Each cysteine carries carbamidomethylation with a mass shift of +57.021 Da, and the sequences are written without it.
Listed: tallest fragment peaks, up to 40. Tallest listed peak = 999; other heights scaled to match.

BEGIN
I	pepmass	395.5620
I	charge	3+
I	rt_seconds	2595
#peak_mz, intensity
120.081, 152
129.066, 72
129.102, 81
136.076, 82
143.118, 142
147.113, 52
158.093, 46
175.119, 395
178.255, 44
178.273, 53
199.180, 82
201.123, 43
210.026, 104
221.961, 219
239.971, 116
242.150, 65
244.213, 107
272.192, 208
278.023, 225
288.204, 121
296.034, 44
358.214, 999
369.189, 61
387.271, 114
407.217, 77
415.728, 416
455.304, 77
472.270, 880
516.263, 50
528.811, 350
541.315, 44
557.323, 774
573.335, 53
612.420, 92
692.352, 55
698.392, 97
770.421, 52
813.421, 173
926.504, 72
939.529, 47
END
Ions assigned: 175.12 y1 +R, 288.20 y2 +L, 387.27 y3 +V, 272.19 y4(2+) +R, 358.21 y6(2+) +GD, 415.73 y7(2+) +D, 472.27 y8(2+) +L, 528.81 y9(2+) +L, 557.32 y10(2+) +G, 129.07 b2 +AG, 242.15 b3 +L, 158.09 y1-17, 698.39 y6-17, 813.42 y7-17, 407.22 y7-17(2+), 926.50 y8-17
Proposed sequence: AGLLDGDRVLR
Est. probability: 0.99
PTMs: none
Formula: C50H89N17O16
Theoretical neutral mass: 1183.6673 Da
Error: -2.7 ppm
Cleavages seen: 9 of 10
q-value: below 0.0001
Protein: Na(+)/H(+) exchange regulatory cofactor NHE-RF3 (Pdzk1, Q9JIL4)
Residues: 47-57
Neutral mass: 1183.664 Da
Residues the ladder does not order: G6-D7

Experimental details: Source organism: Mus musculus. Sample details: material: kidney; time: adult; extract: 80S ribosome (monosome) proteins. Enzyme: trypsin. Instrument: Orbitrap Fusion Lumos (fragmentation by HCD).